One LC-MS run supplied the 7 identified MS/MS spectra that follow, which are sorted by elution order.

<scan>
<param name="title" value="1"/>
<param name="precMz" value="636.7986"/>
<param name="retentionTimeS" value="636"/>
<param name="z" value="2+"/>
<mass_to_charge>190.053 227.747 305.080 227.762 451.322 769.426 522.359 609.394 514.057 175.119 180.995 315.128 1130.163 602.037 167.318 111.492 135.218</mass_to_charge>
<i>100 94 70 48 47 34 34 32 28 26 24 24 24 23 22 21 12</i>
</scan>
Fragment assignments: 451.322 y1 | 522.359 y2 | 609.394 y3 | 769.426 y4 | 190.053 b1 | 305.080 b2 | 315.128 internal DAQ
Top candidate: [Acetyl]-M[Oxidation]DAQC[Carbamidomethyl]SAK[TMTpro]
Assignment confidence: 99%
Mods: acetylation on the N-terminus, oxidation on M1, carbamidomethylation on C5 and a TMTpro tag on K8
Species: Homo sapiens
Neutral mass: 1271.583 Da

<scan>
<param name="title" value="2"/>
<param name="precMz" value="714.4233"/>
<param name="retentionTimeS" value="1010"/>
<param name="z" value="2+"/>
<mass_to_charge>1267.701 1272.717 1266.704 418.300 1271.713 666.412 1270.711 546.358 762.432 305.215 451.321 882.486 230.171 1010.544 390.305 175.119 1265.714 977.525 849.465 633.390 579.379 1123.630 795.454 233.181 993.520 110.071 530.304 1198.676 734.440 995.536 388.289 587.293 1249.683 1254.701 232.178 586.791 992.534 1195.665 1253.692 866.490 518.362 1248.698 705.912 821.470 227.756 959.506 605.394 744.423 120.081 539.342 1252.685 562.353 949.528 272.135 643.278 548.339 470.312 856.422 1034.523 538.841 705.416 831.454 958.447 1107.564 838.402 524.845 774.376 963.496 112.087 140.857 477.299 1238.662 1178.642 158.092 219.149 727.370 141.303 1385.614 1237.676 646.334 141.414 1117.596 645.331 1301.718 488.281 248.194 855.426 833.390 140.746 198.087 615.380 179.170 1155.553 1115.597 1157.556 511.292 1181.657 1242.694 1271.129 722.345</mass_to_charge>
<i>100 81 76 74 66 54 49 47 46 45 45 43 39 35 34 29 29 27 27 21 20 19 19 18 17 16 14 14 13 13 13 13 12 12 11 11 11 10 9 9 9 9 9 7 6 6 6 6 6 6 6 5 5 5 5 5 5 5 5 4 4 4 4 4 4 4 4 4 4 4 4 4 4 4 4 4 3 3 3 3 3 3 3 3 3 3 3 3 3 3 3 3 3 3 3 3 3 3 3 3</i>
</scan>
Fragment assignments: 451.321 y1 | 579.379 y2 | 666.412 y3 | 795.454 y4 | 882.486 y5 | 1010.544 y6 | 418.300 b1 | 546.358 b2 | 633.390 b3 | 762.432 b4 | 849.465 b5 | 977.525 b6 | 562.353 y2-17 | 992.534 y6-18 | 993.520 y6-17 | 615.380 b3-18 | 744.423 b4-18 | 831.454 b5-18 | 959.506 b6-18 | 390.305 a1 | 518.362 a2 | 605.394 a3 | 734.440 a4 | 821.470 a5 | 949.528 a6 | 705.416 p-18(2+) | 705.912 p-17(2+) | 305.215 intact tag
Top candidate: [TMTpro]-LQSESQK[TMTpro]
Assignment confidence: 99%
Mods: a TMTpro tag on the N-terminus and a TMTpro tag on K7
Species: Homo sapiens
Neutral mass: 1426.832 Da

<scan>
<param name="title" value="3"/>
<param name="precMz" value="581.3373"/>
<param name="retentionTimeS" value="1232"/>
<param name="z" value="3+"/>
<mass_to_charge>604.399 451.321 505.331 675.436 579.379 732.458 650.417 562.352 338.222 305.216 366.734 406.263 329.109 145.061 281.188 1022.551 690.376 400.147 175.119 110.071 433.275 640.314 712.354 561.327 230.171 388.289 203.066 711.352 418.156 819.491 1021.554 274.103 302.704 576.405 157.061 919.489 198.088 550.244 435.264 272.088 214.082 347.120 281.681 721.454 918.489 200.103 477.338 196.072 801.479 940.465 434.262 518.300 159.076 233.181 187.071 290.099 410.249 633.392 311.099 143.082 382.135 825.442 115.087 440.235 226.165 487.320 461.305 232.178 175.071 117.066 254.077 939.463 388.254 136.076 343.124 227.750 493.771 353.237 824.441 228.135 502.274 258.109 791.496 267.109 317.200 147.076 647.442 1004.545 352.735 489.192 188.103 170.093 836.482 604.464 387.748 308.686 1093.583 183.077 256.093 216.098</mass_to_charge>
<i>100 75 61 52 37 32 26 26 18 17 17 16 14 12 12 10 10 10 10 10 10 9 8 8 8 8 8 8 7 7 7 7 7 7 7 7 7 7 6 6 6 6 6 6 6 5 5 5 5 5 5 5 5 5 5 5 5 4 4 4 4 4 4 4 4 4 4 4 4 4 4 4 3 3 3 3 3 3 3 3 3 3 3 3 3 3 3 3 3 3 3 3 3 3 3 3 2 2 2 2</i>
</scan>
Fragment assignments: 451.321 y1 | 226.165 y1(2+) | 579.379 y2 | 650.417 y3 | 721.454 y4 | 836.482 y5 | 406.263 b1 | 505.331 b2 | 604.399 b3 | 675.436 b4 | 732.458 b5 | 819.491 b6 | 1021.554 b8 | 562.352 y2-17 | 281.681 y2-17(2+) | 633.392 y3-17 | 317.200 y3-17(2+) | 487.320 b2-18 | 801.479 b6-18 | 477.338 a2 | 576.405 a3 | 647.442 a4 | 791.496 a6 | 115.087 internal AA-28 | 117.066 internal GS-28 | 143.082 internal AA | 145.061 internal GS | 147.076 internal SS-28 | 157.061 internal SS-18 | 159.076 internal DA-28 | 175.071 internal SS | 187.071 internal DA | 198.088 internal AGS-18 | 200.103 internal AQ | 203.066 internal SD | 216.098 internal AGS | 228.135 internal VAG | 256.093 internal SDA-18 | 258.109 internal DAA | 272.088 internal SSD-18 | 274.103 internal SDA | 290.099 internal SSD | 347.120 internal GSSD | 305.216 intact tag
Top candidate: [TMTpro]-TVVAGSSDAAQK[TMTpro]
Assignment confidence: 99%
Mods: a TMTpro tag on the N-terminus and a TMTpro tag on K12
Species: Homo sapiens
Neutral mass: 1740.990 Da

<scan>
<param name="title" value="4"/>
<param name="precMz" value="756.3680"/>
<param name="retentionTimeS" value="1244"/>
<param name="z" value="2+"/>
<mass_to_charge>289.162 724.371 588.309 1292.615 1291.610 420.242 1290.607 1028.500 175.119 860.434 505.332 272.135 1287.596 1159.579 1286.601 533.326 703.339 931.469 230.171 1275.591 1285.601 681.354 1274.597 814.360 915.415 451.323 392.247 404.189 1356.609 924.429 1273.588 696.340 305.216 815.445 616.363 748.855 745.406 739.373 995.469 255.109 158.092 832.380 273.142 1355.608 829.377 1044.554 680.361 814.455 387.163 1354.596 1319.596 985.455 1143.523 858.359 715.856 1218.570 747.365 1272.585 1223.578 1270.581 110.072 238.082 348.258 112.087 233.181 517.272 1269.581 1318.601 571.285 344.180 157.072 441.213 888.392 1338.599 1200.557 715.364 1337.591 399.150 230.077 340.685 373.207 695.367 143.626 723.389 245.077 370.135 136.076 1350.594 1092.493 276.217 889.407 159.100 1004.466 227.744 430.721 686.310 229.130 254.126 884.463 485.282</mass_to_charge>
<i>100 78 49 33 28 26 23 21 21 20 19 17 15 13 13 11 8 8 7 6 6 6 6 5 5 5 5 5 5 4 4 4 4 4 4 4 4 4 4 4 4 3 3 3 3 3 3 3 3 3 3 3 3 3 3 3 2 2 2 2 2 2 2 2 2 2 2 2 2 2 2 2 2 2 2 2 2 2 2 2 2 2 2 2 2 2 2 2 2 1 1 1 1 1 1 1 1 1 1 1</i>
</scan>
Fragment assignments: 175.119 y1 | 289.162 y2 | 404.189 y3 | 517.272 y4 | 588.309 y5 | 703.339 y6 | 832.380 y7 | 1092.493 y9 | 420.242 b1 | 533.326 b2 | 680.361 b3 | 924.429 b5 | 995.469 b6 | 1223.578 b8 | 158.092 y1-17 | 272.135 y2-17 | 387.163 y3-17 | 571.285 y5-17 | 686.310 y6-17 | 915.415 y8-64 | 1028.500 y9-64 | 616.363 b3-64 | 745.406 b4-64 | 860.434 b5-64 | 931.469 b6-64 | 1044.554 b7-64 | 1159.579 b8-64 | 392.247 a1 | 505.332 a2 | 724.371 p-64(2+) | 747.365 p-18(2+) | 230.077 internal DN | 245.077 internal ED | 112.087 immonium R-17 | 305.216 intact tag
Top candidate: [TMTpro]-DIM[Oxidation]EDAIDNR
Assignment confidence: 99%
Mods: a TMTpro tag on the N-terminus and oxidation on M3
Species: Homo sapiens
Neutral mass: 1510.721 Da

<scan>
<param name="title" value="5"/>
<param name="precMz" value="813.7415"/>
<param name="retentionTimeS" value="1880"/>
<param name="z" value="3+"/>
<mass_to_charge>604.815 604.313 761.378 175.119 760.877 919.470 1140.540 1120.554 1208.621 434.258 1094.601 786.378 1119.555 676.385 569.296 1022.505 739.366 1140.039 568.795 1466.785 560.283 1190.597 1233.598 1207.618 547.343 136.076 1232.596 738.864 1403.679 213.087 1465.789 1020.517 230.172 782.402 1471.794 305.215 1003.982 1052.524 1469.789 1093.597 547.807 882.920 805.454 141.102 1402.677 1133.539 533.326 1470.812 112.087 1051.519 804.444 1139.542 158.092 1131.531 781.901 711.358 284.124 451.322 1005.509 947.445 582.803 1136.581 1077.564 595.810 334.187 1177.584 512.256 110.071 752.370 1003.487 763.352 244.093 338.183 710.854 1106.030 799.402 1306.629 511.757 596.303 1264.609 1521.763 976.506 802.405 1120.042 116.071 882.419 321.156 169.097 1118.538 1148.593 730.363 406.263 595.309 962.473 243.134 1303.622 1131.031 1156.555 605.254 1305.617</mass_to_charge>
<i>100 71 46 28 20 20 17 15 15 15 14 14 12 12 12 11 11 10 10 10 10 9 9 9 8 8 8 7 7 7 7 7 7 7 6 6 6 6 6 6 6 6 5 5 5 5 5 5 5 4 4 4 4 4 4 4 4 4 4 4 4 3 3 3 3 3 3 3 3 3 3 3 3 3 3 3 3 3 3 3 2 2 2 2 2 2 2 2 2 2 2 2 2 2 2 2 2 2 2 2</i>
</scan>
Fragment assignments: 175.119 y1 | 338.183 y2 | 786.378 y6 | 1136.581 y9 | 568.795 y9(2+) | 1207.618 y10 | 604.313 y10(2+) | 760.877 y13(2+) | 882.419 y15(2+) | 1003.487 y17(2+) | 434.258 b1 | 547.343 b2 | 676.385 b3 | 804.444 b4 | 919.470 b5 | 1020.517 b6 | 1232.596 b8 | 1303.622 b9 | 1051.519 b16(2+) | 158.092 y1-17 | 321.156 y2-17 | 1022.505 y8-17 | 511.757 y8-17(2+) | 1119.555 y9-17 | 560.283 y9-17(2+) | 1190.597 y10-17 | 595.309 y10-18(2+) | 1305.617 y11-17 | 1402.677 y12-17 | 752.370 y13-17(2+) | 406.263 a1 | 141.102 internal AP-28 | 169.097 internal AP | 213.087 internal PD | 243.134 internal LE | 244.093 internal QD | 284.124 internal PDA | 112.087 immonium R-17 | 136.076 immonium Y | 305.215 intact tag | 512.256 y8-17(2+)+i | 569.296 y9(2+)+i | 604.815 y10(2+)+i | 1003.982 y17(2+)+i | 1120.554 y9-17+i | 1233.598 b8+i | 1306.629 y11-17+i | 1403.679 y12-17+i
Top candidate: [TMTpro]-ELEQDTPDAPPRPTSYYR
Assignment confidence: 99%
Mods: a TMTpro tag on the N-terminus
Species: Homo sapiens
Neutral mass: 2438.203 Da

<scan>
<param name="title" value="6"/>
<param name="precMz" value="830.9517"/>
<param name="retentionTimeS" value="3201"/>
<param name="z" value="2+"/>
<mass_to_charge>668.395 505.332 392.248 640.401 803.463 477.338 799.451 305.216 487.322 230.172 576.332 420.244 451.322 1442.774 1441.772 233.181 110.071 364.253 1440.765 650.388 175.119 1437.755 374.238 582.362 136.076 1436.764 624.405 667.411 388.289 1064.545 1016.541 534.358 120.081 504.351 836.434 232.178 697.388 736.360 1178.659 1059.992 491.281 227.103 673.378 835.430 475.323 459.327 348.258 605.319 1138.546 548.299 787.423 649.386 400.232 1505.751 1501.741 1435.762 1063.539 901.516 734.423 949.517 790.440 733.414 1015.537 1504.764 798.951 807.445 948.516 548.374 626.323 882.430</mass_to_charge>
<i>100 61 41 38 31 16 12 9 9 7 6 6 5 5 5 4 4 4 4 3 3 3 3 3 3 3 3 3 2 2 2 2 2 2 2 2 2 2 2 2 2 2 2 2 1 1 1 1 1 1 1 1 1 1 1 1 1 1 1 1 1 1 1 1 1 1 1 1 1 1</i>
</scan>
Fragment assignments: 451.322 y1 | 420.244 b1 | 491.281 b2 | 548.299 b3 | 605.319 b4 | 736.360 b5 | 835.430 b6 | 948.516 b7 | 1063.539 b8 | 534.358 y2-64 | 649.386 y3-64 | 392.248 a1 | 798.951 p-64(2+) | 305.216 intact tag | 949.517 b7+i
Top candidate: [TMTpro]-DAGGMVIDM[Oxidation]K[TMTpro]
Assignment confidence: 90%
Mods: a TMTpro tag on the N-terminus, oxidation on M9 and a TMTpro tag on K10
Species: Homo sapiens
Neutral mass: 1659.889 Da

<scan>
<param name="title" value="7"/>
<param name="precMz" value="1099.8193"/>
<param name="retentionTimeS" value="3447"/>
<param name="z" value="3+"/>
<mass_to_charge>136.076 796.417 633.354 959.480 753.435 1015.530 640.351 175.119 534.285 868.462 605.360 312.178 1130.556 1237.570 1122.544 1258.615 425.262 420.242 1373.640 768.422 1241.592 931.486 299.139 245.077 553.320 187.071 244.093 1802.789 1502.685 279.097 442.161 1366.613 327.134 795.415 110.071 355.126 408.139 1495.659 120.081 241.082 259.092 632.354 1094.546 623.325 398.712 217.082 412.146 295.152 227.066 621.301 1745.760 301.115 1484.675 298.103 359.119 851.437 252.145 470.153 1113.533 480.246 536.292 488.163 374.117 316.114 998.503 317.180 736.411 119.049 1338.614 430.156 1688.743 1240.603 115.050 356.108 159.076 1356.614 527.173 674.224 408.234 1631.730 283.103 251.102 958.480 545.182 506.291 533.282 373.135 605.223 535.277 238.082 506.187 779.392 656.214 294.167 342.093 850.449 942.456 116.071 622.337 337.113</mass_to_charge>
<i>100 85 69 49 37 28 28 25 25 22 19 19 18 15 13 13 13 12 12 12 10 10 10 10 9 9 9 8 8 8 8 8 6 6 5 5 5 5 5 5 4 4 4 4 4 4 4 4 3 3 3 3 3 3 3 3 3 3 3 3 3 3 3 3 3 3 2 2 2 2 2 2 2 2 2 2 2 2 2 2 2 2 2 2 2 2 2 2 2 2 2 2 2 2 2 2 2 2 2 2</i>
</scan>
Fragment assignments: 175.119 y1 | 312.178 y2 | 425.262 y3 | 553.320 y4 | 640.351 y5 | 753.435 y6 | 868.462 y7 | 1015.530 y8 | 1130.556 y9 | 1258.615 y10 | 1373.640 y11 | 1502.685 y12 | 1631.730 y13 | 1688.743 y14 | 1745.760 y15 | 1802.789 y16 | 420.242 b1 | 534.285 b2 | 633.354 b3 | 796.417 b4 | 959.480 b5 | 1122.544 b6 | 1237.570 b7 | 1366.613 b8 | 1495.659 b9 | 294.167 y2-18 | 295.152 y2-17 | 408.234 y3-17 | 536.292 y4-17 | 622.337 y5-18 | 623.325 y5-17 | 736.411 y6-17 | 850.449 y7-18 | 851.437 y7-17 | 998.503 y8-17 | 1113.533 y9-17 | 1240.603 y10-18 | 1241.592 y10-17 | 621.301 y10-17(2+) | 1356.614 y11-17 | 1484.675 y12-18 | 779.392 b4-17 | 942.456 b5-17 | 506.291 a2 | 605.360 a3 | 768.422 a4 | 931.486 a5 | 1094.546 a6 | 1338.614 a8 | 115.050 internal GG | 159.076 internal EG-28 | 187.071 internal EG | 217.082 internal DE-28 | 227.066 internal DE-18 | 241.082 internal EE-18 | 244.093 internal DQ | 245.077 internal DE | 251.102 internal YD-28 | 259.092 internal EE | 279.097 internal YD | 298.103 internal EEG-18 | 299.139 internal YY-28 | 301.115 internal EGGG | 316.114 internal EEG | 327.134 internal YY | 355.126 internal EDQ-18 | 356.108 internal DEE-18 | 359.119 internal DQD | 373.135 internal EDQ | 374.117 internal DEE | 408.139 internal YDE | 442.161 internal YYD | 488.163 internal EDQD | 506.187 internal DQDF | 605.223 internal YYYD | 110.071 immonium H | 120.081 immonium F | 136.076 immonium Y
Top candidate: [TMTpro]-DNVYYYDEEGGGEEDQDFDLSQLHR
Assignment confidence: 99%
Mods: a TMTpro tag on the N-terminus
Species: Homo sapiens
Neutral mass: 3296.436 Da

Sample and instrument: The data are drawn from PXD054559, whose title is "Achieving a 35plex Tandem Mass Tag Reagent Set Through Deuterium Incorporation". The specimen is from Homo sapiens. The digestion used trypsin. Spectra were acquired by HCD fragmentation.